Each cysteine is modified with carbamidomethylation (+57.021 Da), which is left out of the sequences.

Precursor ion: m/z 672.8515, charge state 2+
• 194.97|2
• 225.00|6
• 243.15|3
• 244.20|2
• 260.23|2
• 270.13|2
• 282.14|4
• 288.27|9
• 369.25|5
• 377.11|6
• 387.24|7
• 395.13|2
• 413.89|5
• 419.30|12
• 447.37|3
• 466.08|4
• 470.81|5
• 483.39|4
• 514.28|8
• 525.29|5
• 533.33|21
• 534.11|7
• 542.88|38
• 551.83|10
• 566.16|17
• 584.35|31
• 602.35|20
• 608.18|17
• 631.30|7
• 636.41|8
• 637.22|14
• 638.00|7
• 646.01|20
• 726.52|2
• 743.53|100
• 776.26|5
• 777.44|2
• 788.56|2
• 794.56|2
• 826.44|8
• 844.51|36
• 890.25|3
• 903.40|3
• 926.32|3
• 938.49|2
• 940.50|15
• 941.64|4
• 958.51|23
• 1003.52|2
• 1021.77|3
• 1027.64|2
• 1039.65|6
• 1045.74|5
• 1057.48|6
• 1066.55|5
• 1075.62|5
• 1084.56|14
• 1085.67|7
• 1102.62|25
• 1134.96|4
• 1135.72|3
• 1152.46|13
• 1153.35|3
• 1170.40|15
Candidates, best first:
#1 [Acetyl]-SLGSNTPINMIR | 85%
Elemental formula: C56H97N17O19S
Calculated mass: 1343.6867 Da
Explained intensity: 66%
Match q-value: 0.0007
Organism: Bacillus subtilis
Measured neutral mass: 1343.688 Da
Fragment matches:
* 743.53 = y6
* 542.88 = y10-H2O^2+
* 844.51 = y7
* 584.35 = b6-H2O
* 1102.62 = y10
* 958.51 = y8
* 533.33 = y4
* 602.35 = b6
* 608.18 = y11^2+
* 940.50 = y8-H2O
* 1084.56 = y10-H2O
* 419.30 = y3
* 551.83 = y10^2+
* 288.27 = y2
* 826.44 = y7-H2O
* 387.24 = b4
* 1039.65 = b10-H2O
* 1057.48 = b10
* 369.25 = b4-H2O
* 483.39 = b5-H2O
* 282.14 = b3-H2O
* 941.64 = y8-H2O M+1
* 243.15 = b2
* 1027.64 = y9-H2O
* 726.52 = y6-NH3
* 794.56 = b8-H2O

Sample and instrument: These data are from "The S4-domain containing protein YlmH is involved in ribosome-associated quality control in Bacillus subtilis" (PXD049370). Species sampled: Bacillus subtilis subsp. subtilis str. 168. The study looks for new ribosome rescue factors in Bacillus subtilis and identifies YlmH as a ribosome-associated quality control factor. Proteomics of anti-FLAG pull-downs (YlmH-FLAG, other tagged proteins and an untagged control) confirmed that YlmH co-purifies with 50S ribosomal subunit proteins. Recorded for this sample: strain: 168; material: cells; medium: LB; extract: anti-FLAG affinity pull-down, in-gel tryptic digest. The digesting enzyme was trypsin. The instrument used was Q Exactive Plus. The fragment scans are low resolution (about ±0.5 m/z).